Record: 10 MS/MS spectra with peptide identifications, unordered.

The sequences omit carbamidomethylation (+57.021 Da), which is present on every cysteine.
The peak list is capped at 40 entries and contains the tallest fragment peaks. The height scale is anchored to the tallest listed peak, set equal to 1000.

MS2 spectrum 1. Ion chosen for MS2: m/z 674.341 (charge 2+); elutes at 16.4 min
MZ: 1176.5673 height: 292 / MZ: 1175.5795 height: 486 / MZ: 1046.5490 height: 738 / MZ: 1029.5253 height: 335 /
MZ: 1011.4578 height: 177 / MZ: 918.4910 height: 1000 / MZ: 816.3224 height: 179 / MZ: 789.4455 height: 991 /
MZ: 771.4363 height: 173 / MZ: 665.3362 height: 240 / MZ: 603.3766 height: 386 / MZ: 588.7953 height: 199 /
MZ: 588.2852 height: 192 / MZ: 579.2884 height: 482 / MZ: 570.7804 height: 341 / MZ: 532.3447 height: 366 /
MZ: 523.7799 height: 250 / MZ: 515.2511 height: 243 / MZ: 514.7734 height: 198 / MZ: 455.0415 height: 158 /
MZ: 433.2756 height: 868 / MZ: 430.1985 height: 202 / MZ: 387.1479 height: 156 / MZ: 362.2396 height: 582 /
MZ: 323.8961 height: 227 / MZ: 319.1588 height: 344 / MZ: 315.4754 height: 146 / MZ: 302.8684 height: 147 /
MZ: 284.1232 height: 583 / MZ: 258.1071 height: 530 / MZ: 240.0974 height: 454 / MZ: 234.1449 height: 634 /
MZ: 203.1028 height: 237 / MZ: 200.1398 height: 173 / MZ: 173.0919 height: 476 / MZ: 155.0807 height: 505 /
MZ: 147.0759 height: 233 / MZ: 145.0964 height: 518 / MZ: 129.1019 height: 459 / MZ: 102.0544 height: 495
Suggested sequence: ATEQEDAAVAKSK
Probability: 0.99
Explained peaks:
- 102.05: immonium E
- 129.10: y1-H2O+
- 145.10: a2+
- 155.08: b2-H2O+
- 173.09: b2+
- 200.14: int(AK)
- 234.14: y2+
- 240.10: int(EQ-H2O)
- 258.11: int(EQ)
- 284.12: b3-H2O+
- 362.24: y3+
- 387.15: int(EQE)
- 430.20: b4+
- 433.28: y4+
- 514.77: y10-H2O++
- 523.78: y10++
- 532.34: y5+
- 579.29: y11-H2O++
- 603.38: y6+
- 665.34: precursor-H2O++
- 771.44: y8-H2O+
- 789.45: y8+
- 918.49: y9+
- 1029.53: y10-NH3+
- 1046.55: y10+
- 1175.58: y11+

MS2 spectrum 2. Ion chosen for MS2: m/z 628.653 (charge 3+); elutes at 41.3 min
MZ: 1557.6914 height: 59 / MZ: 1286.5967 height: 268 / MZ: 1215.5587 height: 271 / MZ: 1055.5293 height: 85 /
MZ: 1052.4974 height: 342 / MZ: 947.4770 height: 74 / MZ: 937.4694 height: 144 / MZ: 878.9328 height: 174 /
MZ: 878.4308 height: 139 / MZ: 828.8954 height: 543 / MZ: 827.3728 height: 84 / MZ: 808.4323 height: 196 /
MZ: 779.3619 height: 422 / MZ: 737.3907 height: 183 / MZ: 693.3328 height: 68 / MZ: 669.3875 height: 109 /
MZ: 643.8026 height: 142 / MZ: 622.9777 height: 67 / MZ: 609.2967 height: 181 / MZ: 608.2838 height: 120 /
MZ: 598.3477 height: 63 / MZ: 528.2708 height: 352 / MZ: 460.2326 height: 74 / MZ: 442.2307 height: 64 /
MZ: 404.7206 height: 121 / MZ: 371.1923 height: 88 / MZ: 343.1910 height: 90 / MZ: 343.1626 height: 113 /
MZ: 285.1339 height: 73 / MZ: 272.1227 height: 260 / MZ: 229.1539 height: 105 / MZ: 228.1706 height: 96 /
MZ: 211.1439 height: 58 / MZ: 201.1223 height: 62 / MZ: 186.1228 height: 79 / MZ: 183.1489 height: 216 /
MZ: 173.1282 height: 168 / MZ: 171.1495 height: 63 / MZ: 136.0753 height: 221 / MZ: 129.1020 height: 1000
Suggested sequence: KVVGDVAYDEAKERASF
Probability: 0.99
Explained peaks:
- 136.08: immonium Y
- 211.14: b2-NH3+
- 228.17: b2+
- 272.12: int(VGD)
- 343.16: int(GDVA)
- 371.19: int(VVGD)
- 404.72: y7++
- 460.23: y8-H2O++
- 598.35: b6+
- 608.28: y10++
- 609.30: y5+
- 622.98: precursor-NH3+++
- 643.80: y11++
- 669.39: b7+
- 693.33: y12++
- 737.39: y6+
- 779.36: y14++
- 808.43: y7+
- 828.90: y15++
- 878.43: y16++
- 878.93: y16++ isotope
- 937.47: y8+
- 947.48: b9+
- 1052.50: y9+
- 1215.56: y10+
- 1286.60: y11+
- 1557.69: y14+

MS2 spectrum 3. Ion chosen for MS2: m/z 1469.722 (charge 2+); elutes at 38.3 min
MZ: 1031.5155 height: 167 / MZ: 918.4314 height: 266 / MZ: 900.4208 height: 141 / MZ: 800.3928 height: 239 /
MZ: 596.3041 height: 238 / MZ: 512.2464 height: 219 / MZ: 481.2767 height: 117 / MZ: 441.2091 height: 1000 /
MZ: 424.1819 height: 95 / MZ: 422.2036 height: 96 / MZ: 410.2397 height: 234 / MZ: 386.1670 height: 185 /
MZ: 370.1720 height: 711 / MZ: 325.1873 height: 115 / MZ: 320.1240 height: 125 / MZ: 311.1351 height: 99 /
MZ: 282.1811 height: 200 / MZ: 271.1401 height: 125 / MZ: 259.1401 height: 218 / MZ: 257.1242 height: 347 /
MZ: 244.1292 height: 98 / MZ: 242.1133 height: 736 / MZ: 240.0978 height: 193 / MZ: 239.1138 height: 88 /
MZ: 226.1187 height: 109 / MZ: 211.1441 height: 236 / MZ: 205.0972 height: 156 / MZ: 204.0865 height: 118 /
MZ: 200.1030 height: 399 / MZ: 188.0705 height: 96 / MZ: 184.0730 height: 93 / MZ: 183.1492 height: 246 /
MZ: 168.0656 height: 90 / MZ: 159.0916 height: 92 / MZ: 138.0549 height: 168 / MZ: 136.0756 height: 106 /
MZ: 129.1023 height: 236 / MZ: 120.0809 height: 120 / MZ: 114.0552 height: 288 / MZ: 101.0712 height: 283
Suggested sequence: [+42.0106]-AQQAADKYLYVDKNFINNPLAQADW
Probability: 0.90
Explained peaks:
- 101.07: immonium Q
- 114.06: b1+
- 120.08: immonium F
- 136.08: immonium Y
- 159.09: immonium W
- 183.15: int(PL-CO)
- 200.10: int(QA)
- 205.10: y1+
- 211.14: int(PL)
- 242.11: b2+
- 244.13: int(DK)
- 257.12: int(QQ)
- 271.14: int(QAA)
- 282.18: int(PLA)
- 320.12: y2+
- 325.19: int(NPL)
- 370.17: b3+
- 386.17: int(QAAD)
- 410.24: int(PLAQ)
- 424.18: b4-NH3+
- 441.21: b4+
- 481.28: int(PLAQA)
- 512.25: b5+
- 596.30: int(PLAQAD)
- 800.39: y7+
- 900.42: b8-H2O+
- 918.43: b8+
- 1031.52: b9+

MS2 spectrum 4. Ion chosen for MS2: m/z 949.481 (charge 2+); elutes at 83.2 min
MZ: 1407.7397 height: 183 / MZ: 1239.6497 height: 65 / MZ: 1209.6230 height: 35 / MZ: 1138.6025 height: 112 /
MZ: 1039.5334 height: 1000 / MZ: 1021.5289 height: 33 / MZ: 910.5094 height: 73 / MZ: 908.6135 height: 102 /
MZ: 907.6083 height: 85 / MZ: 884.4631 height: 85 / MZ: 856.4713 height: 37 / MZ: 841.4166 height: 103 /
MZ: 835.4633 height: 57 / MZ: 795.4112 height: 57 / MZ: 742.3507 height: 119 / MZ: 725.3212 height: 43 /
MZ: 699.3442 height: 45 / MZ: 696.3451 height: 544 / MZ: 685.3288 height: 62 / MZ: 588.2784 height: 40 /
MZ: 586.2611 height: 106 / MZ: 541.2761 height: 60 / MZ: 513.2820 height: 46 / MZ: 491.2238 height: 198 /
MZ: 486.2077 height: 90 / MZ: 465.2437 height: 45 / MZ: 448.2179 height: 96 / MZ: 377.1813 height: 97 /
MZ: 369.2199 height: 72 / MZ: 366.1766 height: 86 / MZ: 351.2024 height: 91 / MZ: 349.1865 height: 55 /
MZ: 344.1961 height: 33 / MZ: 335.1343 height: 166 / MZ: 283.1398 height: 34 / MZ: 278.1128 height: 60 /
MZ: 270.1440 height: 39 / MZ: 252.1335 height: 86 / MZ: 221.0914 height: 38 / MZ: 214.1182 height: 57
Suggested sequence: [+43.0058]-IGYNPATVPFVPISGWH
Probability: 0.99
Explained peaks:
- 214.12: b2+
- 221.09: int(GY)
- 252.13: int(PAT-H2O)
- 270.14: int(PAT)
- 278.11: int(YN)
- 283.14: int(NPA)
- 335.13: int(GYN)
- 344.20: int(VPF)
- 349.19: a3+
- 377.18: b3+
- 486.21: y4+
- 491.22: b4+
- 541.28: int(PISGW)
- 588.28: b5+
- 696.35: y6+
- 742.35: b7-H2O+
- 795.41: y7+
- 841.42: b8-H2O+
- 1021.53: y9-H2O+
- 1039.53: y9+
- 1138.60: y10+
- 1239.65: y11+
- 1407.74: y13+

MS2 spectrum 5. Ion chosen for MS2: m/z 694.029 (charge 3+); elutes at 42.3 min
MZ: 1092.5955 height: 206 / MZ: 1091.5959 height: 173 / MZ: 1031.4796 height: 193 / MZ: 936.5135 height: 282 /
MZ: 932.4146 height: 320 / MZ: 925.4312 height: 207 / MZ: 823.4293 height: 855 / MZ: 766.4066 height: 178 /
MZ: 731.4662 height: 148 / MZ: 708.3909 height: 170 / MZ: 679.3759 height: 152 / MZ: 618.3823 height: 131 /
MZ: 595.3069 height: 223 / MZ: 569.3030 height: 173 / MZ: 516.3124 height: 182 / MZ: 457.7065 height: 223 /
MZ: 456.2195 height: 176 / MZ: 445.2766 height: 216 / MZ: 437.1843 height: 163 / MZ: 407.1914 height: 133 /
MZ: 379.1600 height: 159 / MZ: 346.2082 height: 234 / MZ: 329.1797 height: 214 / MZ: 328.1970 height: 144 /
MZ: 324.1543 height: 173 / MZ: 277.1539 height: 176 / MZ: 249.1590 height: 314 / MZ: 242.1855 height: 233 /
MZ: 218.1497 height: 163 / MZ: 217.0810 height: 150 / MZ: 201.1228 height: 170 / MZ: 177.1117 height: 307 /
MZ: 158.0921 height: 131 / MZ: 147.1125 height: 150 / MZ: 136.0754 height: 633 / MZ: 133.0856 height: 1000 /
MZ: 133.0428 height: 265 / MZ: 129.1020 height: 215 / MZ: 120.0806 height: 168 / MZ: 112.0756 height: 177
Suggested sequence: IYCPPETAVLLGSYAVQAK
Probability: 0.99
Explained peaks:
- 129.10: y1-H2O+
- 133.04: immonium C(cam)
- 136.08: immonium Y
- 147.11: y1+
- 201.12: y2-NH3+
- 218.15: y2+
- 249.16: a2+
- 277.15: b2+
- 324.15: int(PPE)
- 328.20: y3-H2O+
- 329.18: y3-NH3+
- 346.21: y3+
- 379.16: int(GSYA)
- 437.18: b3+
- 445.28: y4+
- 516.31: y5+
- 595.31: int(PPETAV)
- 679.38: y6+
- 766.41: y7+
- 823.43: y8+
- 932.41: b8+
- 936.51: y9+
- 1031.48: b9+

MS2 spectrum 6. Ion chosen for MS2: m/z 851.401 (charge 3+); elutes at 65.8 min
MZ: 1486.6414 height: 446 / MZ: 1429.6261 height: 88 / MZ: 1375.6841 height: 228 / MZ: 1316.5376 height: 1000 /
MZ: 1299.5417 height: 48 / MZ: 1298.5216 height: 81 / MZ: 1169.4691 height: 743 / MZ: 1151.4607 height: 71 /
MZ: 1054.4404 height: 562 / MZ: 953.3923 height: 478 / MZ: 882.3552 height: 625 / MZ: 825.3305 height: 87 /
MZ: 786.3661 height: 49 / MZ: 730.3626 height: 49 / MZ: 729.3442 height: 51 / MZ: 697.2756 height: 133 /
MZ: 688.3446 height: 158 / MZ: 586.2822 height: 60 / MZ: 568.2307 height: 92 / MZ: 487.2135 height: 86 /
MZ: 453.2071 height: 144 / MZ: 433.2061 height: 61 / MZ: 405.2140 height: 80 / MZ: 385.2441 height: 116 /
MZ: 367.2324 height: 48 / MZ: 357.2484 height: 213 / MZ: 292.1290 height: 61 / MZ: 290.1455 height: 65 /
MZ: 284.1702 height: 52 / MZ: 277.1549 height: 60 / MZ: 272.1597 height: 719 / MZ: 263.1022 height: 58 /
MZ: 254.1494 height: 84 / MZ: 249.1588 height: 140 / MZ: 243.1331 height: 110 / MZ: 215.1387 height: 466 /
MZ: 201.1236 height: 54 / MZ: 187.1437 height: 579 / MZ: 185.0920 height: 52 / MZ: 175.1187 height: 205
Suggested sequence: [+43.0058]-MVDSKPVNLGLWDTAGQEDYDR
Probability: 0.90
Explained peaks:
- 175.12: y1+
- 290.15: y2+
- 453.21: y3+
- 568.23: y4+
- 697.28: y5+
- 825.33: y6+
- 882.36: y7+
- 953.39: y8+
- 1054.44: y9+
- 1151.46: y10-H2O+
- 1169.47: y10+

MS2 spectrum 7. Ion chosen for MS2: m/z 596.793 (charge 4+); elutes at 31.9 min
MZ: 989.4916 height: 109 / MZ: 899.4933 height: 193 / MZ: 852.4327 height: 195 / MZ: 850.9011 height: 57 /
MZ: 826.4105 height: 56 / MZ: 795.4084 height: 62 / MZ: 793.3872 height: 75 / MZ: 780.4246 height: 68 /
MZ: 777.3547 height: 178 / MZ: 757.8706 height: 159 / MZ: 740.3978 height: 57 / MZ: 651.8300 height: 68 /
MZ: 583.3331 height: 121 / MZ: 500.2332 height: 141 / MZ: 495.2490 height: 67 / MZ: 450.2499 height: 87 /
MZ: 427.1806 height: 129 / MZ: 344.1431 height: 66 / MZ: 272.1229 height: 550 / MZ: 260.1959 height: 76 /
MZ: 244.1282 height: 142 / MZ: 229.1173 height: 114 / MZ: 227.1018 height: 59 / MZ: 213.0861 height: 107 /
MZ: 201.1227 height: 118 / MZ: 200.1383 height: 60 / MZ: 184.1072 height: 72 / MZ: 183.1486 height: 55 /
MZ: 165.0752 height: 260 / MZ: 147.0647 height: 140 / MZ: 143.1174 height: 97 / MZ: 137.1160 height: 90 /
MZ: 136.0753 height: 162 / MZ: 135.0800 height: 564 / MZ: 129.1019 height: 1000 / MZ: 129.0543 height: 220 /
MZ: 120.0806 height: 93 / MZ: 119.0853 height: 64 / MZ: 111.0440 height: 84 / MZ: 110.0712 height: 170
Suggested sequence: [+42.0106]-GPKMDIDAPDVDVHGPDWHLK
Probability: 0.90
Explained peaks:
- 110.07: immonium H
- 129.10: y1-H2O+
- 260.20: y2+
- 495.25: y8++
- 583.33: y4+
- 651.83: y11++
- 757.87: y13++
- 793.39: y14++
- 795.41: y6+
- 850.90: y15++
- 852.43: y7+
- 989.49: y8+

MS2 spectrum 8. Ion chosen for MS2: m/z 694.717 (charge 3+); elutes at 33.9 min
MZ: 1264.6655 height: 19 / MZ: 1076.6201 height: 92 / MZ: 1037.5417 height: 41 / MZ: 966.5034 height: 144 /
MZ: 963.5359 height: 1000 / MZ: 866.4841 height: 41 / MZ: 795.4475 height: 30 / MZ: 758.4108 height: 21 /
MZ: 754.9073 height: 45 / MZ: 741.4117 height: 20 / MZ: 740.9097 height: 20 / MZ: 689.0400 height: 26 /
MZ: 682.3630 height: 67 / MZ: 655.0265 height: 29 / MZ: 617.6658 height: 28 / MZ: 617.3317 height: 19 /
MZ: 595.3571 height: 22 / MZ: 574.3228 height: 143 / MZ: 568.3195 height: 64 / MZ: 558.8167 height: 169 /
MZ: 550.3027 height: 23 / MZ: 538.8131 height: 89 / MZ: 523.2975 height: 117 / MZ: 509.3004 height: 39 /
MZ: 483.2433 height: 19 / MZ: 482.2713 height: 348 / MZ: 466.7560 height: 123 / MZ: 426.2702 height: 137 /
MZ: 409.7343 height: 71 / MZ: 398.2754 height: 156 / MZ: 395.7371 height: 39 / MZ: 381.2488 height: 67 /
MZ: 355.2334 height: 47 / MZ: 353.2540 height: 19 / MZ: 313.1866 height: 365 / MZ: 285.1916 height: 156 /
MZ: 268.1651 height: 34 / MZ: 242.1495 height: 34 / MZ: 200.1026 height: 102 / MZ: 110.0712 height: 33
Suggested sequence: RKPADLHNLAPGTHPPFLT
Probability: 0.90
Explained peaks:
- 110.07: immonium H
- 409.73: b7++
- 466.76: b8++
- 523.30: b9++
- 558.82: b10++
- 568.32: b5+
- 574.32: y5+
- 689.04: precursor-NH3+++
- 754.91: b14++
- 966.50: y9+
- 1037.54: y10+
- 1264.67: y12+

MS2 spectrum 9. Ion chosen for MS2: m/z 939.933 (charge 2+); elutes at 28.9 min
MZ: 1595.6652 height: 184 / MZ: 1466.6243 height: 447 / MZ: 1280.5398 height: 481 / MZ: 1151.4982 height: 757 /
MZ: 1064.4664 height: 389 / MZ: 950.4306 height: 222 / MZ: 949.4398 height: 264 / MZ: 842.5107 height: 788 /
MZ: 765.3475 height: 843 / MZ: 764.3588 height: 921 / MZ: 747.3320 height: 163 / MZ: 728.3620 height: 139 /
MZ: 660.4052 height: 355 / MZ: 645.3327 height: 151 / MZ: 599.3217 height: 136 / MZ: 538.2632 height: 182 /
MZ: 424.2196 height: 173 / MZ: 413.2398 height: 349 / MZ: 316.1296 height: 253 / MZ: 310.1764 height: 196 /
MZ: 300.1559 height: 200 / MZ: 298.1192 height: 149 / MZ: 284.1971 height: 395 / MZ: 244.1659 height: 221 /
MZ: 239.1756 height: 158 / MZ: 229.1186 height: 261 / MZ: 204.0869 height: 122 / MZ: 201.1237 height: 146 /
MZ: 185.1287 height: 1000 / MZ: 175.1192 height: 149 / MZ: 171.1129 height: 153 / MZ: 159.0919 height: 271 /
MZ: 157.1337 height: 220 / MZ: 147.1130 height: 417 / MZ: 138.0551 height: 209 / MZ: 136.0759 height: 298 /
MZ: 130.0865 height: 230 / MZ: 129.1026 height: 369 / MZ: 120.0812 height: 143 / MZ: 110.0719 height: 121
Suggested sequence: IAVEWESN[+0.9840]GQPENNYK
Probability: 0.95
Explained peaks:
- 129.10: y1-H2O+
- 130.09: y1-NH3+
- 136.08: immonium Y
- 147.11: y1+
- 157.13: a2+
- 159.09: immonium W
- 171.11: int(AV)
- 185.13: b2+
- 201.12: int(VE-CO)
- 229.12: int(VE)
- 284.20: b3+
- 298.12: int(EW-H2O)
- 300.16: int(AVE)
- 310.18: y2+
- 316.13: int(EW)
- 413.24: b4+
- 424.22: y3+
- 538.26: y4+
- 599.32: b5+
- 728.36: b6+
- 747.33: y6-NH3+
- 764.36: y6+
- 949.44: y8+
- 1064.47: y9+
- 1151.50: y10+
- 1280.54: y11+
- 1466.62: y12+
- 1595.67: y13+

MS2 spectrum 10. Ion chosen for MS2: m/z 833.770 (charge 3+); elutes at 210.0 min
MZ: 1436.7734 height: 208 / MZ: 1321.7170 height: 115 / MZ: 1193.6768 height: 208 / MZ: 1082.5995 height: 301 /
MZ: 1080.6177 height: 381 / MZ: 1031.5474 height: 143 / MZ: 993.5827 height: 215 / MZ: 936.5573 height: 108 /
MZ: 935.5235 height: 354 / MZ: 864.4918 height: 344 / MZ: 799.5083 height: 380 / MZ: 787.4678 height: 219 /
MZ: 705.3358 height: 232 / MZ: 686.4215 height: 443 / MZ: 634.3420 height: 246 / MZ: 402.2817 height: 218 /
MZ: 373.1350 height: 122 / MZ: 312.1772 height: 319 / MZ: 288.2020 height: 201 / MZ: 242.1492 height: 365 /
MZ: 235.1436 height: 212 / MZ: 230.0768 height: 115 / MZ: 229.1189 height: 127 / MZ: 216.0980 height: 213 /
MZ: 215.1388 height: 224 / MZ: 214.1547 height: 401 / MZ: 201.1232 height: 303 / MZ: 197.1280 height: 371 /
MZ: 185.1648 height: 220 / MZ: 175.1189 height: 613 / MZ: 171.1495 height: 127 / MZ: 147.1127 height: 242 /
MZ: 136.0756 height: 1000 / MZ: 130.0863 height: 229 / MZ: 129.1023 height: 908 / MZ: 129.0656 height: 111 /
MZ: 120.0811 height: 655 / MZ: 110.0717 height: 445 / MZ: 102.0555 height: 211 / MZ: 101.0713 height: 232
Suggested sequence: QLANTEEYIDGALSGHLGEVLIR via the M+1 peak
Probability: 0.90
Explained peaks:
- 101.07: a1+
- 102.06: immonium E
- 110.07: immonium H
- 129.07: int(GA)
- 136.08: immonium Y
- 175.12: y1+
- 201.12: int(LS)
- 214.15: a2+
- 216.10: int(NT)
- 229.12: int(ID)
- 242.15: b2+
- 288.20: y2+
- 686.42: y6+
- 799.51: y7+
- 936.56: y8+
- 993.58: y9+
- 1080.62: y10+
- 1193.68: y11+
- 1436.77: y14+

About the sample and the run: The sample was obtained from Homo sapiens. Fragmented by HCD.